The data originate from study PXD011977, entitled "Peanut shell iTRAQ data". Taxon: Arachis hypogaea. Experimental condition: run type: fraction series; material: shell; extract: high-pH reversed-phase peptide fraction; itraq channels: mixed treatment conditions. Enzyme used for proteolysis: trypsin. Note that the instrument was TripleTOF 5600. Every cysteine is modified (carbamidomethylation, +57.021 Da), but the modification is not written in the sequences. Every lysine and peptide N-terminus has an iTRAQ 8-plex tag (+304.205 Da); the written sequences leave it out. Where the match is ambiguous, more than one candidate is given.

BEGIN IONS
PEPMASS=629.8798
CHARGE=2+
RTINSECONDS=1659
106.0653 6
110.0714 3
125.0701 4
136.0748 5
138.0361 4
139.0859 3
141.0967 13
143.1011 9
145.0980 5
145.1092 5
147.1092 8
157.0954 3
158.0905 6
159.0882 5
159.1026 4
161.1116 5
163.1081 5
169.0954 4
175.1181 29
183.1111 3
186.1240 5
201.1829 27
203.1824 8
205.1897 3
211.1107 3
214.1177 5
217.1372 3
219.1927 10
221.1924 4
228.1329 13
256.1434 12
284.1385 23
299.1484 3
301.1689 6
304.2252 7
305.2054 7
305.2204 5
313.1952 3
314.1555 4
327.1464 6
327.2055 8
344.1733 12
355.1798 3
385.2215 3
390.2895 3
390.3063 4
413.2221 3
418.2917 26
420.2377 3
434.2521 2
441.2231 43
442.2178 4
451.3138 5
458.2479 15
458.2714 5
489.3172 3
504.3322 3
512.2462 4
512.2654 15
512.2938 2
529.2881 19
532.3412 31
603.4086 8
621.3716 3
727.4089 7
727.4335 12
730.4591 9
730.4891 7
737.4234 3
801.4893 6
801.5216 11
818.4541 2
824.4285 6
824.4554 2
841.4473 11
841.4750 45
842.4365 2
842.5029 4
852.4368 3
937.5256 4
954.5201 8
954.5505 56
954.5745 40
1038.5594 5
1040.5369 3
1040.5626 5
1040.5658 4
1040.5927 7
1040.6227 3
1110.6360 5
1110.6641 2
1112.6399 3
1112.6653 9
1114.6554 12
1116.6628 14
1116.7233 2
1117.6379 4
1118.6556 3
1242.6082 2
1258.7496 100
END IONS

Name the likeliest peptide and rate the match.
LNVVAPWR
Reliability: secure, 98%
Not ruled out: none in contention

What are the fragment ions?
175.1181	y1
458.2479	y3
529.2881	y4
727.4335	y6
841.4750	y7
418.2917	b1
532.3412	b2
730.4891	b4
801.5216	b5
158.0905	y1-NH3
344.1733	y2-NH3
441.2231	y3-NH3
512.2654	y4-NH3
824.4285	y7-NH3
390.3063	a1
603.4086	a3
621.3716	prec-NH3++
355.1798	int. APW

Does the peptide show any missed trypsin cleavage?
No, none.

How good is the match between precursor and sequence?
Theory gives m/z 629.8823; the error is then -4.0 ppm.

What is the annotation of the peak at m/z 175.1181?
You are looking at y1 at m/z 175.1181, which corresponds to the last residue (R), charge 1+.